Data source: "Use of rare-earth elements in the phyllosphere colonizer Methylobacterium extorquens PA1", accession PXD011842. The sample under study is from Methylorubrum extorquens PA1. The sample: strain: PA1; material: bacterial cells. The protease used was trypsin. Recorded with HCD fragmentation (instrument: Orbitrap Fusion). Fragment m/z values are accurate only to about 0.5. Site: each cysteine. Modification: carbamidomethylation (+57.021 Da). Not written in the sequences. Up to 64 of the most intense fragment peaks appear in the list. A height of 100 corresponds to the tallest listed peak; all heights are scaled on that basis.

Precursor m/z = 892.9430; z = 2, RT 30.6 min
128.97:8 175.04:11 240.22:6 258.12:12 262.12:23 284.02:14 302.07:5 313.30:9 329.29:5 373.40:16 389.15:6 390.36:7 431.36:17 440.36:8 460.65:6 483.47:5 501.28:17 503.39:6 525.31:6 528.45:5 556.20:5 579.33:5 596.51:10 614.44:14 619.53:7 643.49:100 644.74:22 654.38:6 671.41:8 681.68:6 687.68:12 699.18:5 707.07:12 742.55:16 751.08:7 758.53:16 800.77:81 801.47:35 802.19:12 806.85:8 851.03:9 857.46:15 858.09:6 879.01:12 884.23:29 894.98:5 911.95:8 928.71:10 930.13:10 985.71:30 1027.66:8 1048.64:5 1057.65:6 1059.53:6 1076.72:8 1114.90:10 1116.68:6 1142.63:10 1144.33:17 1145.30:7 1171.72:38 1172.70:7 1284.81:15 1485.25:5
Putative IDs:
#1 ATEAQLGEGAVDPDQKR: 99%
Modified residues: none
Monoisotopic mass: 1783.8701 Da
Precursor mass error: +0.8 ppm
Explained intensity: 59%
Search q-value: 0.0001
Measured neutral mass: 1783.871 Da
Residues the ladder does not order: A1-E3, G9-V11, P13-D14, Q15-K16
Assignments: y1 175.04, b3 302.07, b4 373.40, y3 431.36, b5-H2O 483.47, b5 501.28, y4-H2O 528.45, b6-H2O 596.51, b6 614.44, y5 643.49, b7-NH3 654.38, b7 671.41, y13++ 707.07, y14++ 742.55, y6 758.53, b8 800.77, b9 or y7 857.46, parent-H2O++ 884.23, y8 or b10 928.71, y9 985.71, b11 1027.66, y10 1114.90, b12 1142.63, y11 1171.72, y11 isotope 1172.70, y12 1284.81